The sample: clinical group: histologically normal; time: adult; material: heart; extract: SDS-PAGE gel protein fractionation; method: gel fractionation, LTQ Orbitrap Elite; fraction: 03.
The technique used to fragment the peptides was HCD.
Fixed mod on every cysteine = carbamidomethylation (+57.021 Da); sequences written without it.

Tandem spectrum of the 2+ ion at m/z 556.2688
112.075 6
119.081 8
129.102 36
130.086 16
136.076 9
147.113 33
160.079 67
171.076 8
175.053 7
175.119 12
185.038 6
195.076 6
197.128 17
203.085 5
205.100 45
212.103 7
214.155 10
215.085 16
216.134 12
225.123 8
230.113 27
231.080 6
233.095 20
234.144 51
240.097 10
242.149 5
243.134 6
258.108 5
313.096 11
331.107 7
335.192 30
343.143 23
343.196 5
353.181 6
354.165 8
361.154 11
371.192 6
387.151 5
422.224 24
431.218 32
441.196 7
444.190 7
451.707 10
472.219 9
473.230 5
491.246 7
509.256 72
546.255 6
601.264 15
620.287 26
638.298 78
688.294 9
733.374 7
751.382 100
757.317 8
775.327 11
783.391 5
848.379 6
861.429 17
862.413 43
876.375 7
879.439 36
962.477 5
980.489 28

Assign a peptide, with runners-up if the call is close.
MTQLESSTSK
Probability: 0.99
Also possible: none found

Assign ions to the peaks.
129.102 -> y(1)-H2O, 130.086 -> y(1)-NH3, 147.113 -> y(1), 205.100 -> a(2), 212.103 -> internal-TQ-H2O, 214.155 -> internal-QL-CO, 215.085 -> b(2)-H2O, 216.134 -> y(2)-H2O, 225.123 -> internal-LE-H2O, 230.113 -> internal-TQ, 233.095 -> b(2), 234.144 -> y(2), 242.149 -> internal-QL, 243.134 -> internal-LE, 335.192 -> y(3), 343.143 -> b(3)-H2O, 343.196 -> internal-TQL, 353.181 -> internal-QLE-H2O, 361.154 -> b(3), 371.192 -> internal-QLE, 422.224 -> y(4), 431.218 -> y(8)-H2O^2, 491.246 -> y(5)-H2O, 509.256 -> y(5), 620.287 -> y(6)-H2O, 638.298 -> y(6), 733.374 -> y(7)-H2O, 751.382 -> y(7), 861.429 -> y(8)-H2O, 862.413 -> y(8)-NH3, 879.439 -> y(8), 962.477 -> y(9)-H2O, 980.489 -> y(9)

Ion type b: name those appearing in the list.
b2 and b3.